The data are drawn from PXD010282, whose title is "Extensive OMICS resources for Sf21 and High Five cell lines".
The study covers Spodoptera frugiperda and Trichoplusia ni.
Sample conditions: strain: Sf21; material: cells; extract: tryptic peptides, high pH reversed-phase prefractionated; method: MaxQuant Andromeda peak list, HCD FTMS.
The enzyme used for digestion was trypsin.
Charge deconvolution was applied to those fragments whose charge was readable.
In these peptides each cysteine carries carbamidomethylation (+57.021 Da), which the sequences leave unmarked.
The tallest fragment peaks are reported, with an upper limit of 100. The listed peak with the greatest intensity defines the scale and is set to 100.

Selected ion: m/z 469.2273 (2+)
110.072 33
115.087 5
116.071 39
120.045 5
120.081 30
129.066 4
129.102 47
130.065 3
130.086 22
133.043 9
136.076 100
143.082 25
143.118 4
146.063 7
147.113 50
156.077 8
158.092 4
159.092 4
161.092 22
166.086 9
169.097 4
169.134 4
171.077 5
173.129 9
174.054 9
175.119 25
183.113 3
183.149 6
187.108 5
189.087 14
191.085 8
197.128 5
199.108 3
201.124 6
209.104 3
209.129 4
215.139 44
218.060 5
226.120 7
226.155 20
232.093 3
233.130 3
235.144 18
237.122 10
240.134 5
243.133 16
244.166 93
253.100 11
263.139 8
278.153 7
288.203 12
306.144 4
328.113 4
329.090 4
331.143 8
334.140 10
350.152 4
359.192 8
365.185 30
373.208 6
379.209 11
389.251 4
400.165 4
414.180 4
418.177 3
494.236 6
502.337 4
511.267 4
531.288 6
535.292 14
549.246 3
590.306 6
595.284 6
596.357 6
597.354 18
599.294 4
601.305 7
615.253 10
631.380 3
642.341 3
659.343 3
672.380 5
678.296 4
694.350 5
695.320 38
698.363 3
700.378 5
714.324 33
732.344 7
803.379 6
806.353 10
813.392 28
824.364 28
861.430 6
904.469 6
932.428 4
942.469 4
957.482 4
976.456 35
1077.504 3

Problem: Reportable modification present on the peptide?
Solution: No modification to report.

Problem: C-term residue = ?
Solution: Lysine (K).

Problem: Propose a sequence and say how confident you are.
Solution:
1. IECGISMK | 99%

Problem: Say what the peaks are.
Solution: y1-H2O+ 129.10, y1-NH3+ 130.09, immonium C(cam) 133.04, y1+ 147.11, a2+ 215.14, b2+ 243.13, y2+ 278.15, int(CGI) 331.14, y3+ 365.19, int(CGIS) 418.18, y5+ 535.29, y6-NH3+ 678.30, y6+ 695.32, y7-H2O+ 806.35, y7+ 824.36

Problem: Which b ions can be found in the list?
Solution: b2.

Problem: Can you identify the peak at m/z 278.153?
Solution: Assignment for m/z 278.153: y2+, i.e. the last 2 residues (MK), charge 1+.

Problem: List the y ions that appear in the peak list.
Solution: y1, y2, y3, y5, y6 and y7.

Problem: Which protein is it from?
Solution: SFRICE_000369 (SFRICE_000369, A0A2H1WGN4, Spodoptera frugiperda), residues 245 to 252 (shared; other genes: 1).